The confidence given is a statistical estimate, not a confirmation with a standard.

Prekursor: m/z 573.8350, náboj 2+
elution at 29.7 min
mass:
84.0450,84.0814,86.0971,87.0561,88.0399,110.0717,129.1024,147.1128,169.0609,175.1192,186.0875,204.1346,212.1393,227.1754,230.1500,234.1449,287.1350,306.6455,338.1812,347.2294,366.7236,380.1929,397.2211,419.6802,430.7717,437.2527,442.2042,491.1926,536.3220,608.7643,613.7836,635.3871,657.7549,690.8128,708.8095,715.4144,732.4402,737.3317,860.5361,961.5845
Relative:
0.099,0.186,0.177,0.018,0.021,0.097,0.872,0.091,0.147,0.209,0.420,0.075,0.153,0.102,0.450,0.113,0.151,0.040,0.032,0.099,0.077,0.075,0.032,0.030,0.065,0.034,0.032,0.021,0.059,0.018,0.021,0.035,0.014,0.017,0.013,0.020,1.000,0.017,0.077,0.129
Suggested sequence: GQTKPVVVYR
Est. probability: 99%
Modifications: none
Chemical formula: C52H87N15O14
Theoretical neutral mass: 1145.6557 Da
Precursor error: -0.2 ppm
Matched intensity: 63%
Backbone bonds with an ion: 8 of 9
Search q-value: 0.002
Measured neutral mass: 1145.655 Da
Stretches of unproven order: G1-Q2
Annotation: 175.1192 (y1+); 338.1812 (y2+); 437.2527 (y3+); 536.3220 (y4+); 635.3871 (y5+); 732.4402 (y6+); 366.7236 (y6++); 860.5361 (y7+); 430.7717 (y7++); 961.5845 (y8+); 186.0875 (b2+); 287.1350 (b3+); 715.4144 (y6-NH3+); 169.0609 (b2-NH3+); 397.2211 (b4-H2O+); 212.1393 (internal TK-H2O); 230.1500 (internal TK); 84.0450 (imm. Q-NH3); 84.0814 (imm. K-NH3)

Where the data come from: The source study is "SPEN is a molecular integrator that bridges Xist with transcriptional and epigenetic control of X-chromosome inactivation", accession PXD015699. Source organism: Mus musculus. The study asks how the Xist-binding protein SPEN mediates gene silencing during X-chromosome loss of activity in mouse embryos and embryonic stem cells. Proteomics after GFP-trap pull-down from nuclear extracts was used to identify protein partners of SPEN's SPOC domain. Experimental condition: material: nuclear extract; extract: GFP-trap immunoprecipitate. Proteolysis was carried out with trypsin. Spectra were acquired by HCD fragmentation; the instrument was Q Exactive HF-X.